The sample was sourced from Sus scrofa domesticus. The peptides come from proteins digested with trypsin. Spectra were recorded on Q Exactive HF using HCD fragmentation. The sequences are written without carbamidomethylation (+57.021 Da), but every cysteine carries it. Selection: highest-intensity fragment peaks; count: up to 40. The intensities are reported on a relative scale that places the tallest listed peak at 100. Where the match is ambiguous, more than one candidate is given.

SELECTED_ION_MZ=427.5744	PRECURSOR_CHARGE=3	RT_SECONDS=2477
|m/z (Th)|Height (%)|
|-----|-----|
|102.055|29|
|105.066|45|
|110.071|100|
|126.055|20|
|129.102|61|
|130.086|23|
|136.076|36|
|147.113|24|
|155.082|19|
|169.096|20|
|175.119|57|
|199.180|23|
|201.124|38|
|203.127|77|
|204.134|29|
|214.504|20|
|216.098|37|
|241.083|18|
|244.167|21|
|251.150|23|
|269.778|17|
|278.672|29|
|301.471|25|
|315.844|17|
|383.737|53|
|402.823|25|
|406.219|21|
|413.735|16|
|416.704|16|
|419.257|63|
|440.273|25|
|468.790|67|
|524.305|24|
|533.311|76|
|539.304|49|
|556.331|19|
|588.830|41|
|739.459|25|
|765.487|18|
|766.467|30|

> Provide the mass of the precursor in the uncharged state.
1279.701 Da, i.e. (m/z − 1.00728) × 3.

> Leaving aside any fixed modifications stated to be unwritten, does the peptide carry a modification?
No modification to report.

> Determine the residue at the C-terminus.
Arginine, i.e. R.

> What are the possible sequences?
SQEVAPLPQRR (near certain)

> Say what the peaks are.
imm. E	102.055
y1	175.119
b2	216.098
y4 2+	278.672
y6 2+	383.737
y7 2+	419.257
y8 2+	468.790
y9-H2O 2+	524.305
y9 2+	533.311
y4-NH3	539.304
y4	556.331
y10-NH3 2+	588.830
y6	766.467